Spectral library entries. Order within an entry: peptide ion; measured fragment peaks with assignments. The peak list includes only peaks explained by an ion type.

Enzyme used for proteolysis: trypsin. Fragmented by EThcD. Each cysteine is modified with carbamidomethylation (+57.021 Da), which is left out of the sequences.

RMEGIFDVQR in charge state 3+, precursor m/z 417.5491
120.081 / 31 F immonium, 305.175 / 21 c(2), 332.674 / 72 y(5)^2+, 402.245 / 21 y(3), 474.212 / 31 b(4),
517.273 / 54 y(4), 587.296 / 100 b(5), 664.340 / 28 y(5), 751.390 / 34 c(6), 947.469 / 20 z(8),
965.486 / 20 c(8), 1093.545 / 93 c(9)
Chance of being right: 99%

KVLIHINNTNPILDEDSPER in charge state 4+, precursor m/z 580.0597
415.576 / 18 b(11)^3+, 453.270 / 93 b(12)^3+, 472.227 / 26 z(4), 480.716 / 32 y(8)^2+, 481.218 / 32 y(8)^2+ M+1,
490.964 / 100 b(13)^3+, 525.824 / 44 c(9)^2+, 572.320 / 29 b(15)^3+, 574.330 / 41 b(10)^2+, 575.555 / 40 parent-H2O^4+,
603.271 / 19 y(5), 679.401 / 51 b(12)^2+, 744.455 / 28 c(13)^2+, 801.970 / 41 c(14)^2+, 847.341 / 63 y(7),
866.490 / 30 c(15)^2+, 924.003 / 57 c(16)^2+, 924.433 / 32 z(16)^2+, 924.506 / 99 c(16)^2+ M+1, 960.426 / 96 y(8),
980.976 / 37 z(17)^2+, 1037.520 / 64 z(18)^2+, 1080.565 / 34 c(19)^2+, 1087.055 / 20 z(19)^2+, 1268.586 / 38 z(11)
Chance of being right: 99%

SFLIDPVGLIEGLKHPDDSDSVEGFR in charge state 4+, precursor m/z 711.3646
207.112 / 21 a(2), 235.107 / 27 b(2), 348.190 / 27 b(3), 478.301 / 24 c(4), 793.364 / 17 z(7),
821.881 / 24 z(15)^2+, 829.887 / 18 y(15)^2+, 832.414 / 33 y(23)^3+, 867.499 / 20 c(16)^2+, 870.108 / 49 y(24)^3+,
870.443 / 100 y(24)^3+ M+1, 886.400 / 22 z(16)^2+, 913.792 / 32 z(25)^3+, 925.010 / 23 c(17)^2+, 925.511 / 38 c(17)^2+ M+1,
982.524 / 24 c(18)^2+, 995.412 / 16 z(9), 999.487 / 16 z(18)^2+, 1026.038 / 31 c(19)^2+, 1072.636 / 21 c(10),
1083.551 / 27 c(20)^2+, 1110.439 / 16 z(10), 1183.568 / 22 z(22)^2+, 1184.066 / 45 z(22)^2+ M+1, 1258.693 / 28 c(12),
1269.633 / 23 c(24)^2+, 1343.161 / 47 c(25)^2+, 1344.556 / 16 z(12), 1499.877 / 16 c(14)
Chance of being right: 99%